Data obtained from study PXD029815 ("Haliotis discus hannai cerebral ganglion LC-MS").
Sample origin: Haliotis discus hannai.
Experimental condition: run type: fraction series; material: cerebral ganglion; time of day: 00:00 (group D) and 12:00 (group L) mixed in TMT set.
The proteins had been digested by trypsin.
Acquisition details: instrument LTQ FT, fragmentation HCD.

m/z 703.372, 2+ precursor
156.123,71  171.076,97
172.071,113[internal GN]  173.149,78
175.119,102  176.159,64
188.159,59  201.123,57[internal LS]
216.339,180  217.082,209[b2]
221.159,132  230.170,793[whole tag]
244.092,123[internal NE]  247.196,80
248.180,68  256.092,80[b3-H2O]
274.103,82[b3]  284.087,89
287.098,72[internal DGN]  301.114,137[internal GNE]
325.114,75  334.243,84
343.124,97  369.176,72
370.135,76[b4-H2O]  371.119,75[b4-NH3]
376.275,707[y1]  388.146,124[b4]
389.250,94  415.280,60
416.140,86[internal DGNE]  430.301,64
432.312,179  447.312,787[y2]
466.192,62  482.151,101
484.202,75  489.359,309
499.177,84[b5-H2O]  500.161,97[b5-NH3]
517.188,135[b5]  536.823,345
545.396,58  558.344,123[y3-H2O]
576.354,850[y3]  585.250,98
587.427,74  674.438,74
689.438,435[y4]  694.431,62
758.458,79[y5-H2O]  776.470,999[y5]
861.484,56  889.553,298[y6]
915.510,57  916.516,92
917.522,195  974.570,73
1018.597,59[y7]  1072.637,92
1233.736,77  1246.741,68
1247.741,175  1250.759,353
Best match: TDGNELSIEAK(tmt) 0.99
PTMs: a TMT 6/10/11-plex tag on K11
Molecular formula: C56[13C]4H101N14[15N]O23
From protein: Hsp20 (hsp20, A0A165BF35)
Measured neutral mass: 1404.729 Da